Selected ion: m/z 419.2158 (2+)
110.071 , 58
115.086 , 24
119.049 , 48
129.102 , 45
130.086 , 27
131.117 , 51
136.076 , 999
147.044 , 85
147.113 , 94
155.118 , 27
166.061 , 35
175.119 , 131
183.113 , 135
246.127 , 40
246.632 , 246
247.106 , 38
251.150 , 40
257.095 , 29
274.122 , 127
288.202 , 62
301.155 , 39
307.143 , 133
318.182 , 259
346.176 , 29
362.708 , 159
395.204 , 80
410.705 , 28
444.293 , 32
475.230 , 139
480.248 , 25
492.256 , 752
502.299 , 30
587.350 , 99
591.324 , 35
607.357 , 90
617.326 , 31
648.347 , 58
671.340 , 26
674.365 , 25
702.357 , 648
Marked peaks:
ion	m/z
y1+ +R	175.12
y3+ +GY	395.20
y4+ +P	492.26
y4++	246.63
y5+ +V	591.32
y6+ +T(-18.01)	674.37
b2+ +YT(-18.01)	247.11
b3+ +V	346.18
y4-NH3+	475.23
a3+	318.18
precursor-NH3++	410.71
internal-T(-18.01)V-CO	155.12
internal-T(-18.01)V	183.11
immonium Y	136.08
Candidate sequences:
1. YT(-18.01)VPGYR, 90%
Modified residues: dehydration on T2
Mass error: -1.2 ppm
Share of listed intensity explained: 58%
Backbone bonds with an ion: 5 of 6
Source protein: Guanine nucleotide-binding protein-like 3 (GNL3, Q9BVP2)
Organism: Homo sapiens
Precursor neutral mass: 836.417 Da
Residues whose order the peaks leave open: G5-Y6

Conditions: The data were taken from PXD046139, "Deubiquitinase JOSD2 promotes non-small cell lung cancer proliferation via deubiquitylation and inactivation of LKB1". Sample organism: Homo sapiens. Protease used: trypsin. Run on Q Exactive Plus, fragmented with HCD.